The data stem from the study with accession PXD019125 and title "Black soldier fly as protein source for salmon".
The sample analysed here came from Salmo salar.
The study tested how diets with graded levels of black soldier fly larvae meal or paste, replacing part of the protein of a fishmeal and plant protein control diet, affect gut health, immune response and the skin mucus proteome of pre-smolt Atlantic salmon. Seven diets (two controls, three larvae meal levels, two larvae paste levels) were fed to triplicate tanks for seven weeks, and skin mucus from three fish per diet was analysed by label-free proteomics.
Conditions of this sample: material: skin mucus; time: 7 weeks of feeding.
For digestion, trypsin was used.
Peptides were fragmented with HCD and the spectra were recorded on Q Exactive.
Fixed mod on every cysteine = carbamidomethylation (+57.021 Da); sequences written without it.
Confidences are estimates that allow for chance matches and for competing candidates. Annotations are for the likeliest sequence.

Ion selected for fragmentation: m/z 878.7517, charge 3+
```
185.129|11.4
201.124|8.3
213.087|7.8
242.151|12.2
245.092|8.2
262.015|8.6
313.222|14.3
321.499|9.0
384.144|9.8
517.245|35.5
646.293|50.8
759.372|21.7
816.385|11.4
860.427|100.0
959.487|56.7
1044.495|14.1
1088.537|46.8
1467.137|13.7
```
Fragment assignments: 517.245: y(4) | 646.293: y(5) | 759.372: y(6) | 860.427: y(7) | 959.487: y(8) | 1088.537: y(9) | 185.129: b(2) | 242.151: b(3) | 201.124: internal VT | 213.087: internal DP
Likeliest peptide: LAGVCSKDPDLENFEVTLENNNR (probable, 90%)
Molecular formula: C110H176N32O41S
Bonds covered: 8 of 22
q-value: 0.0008
From protein: LOW QUALITY PROTEIN: IgGFc-binding protein (LOC106595311, A0ABM3ECM6)
Residues: 5530-5552
Protein's organism: Salmo salar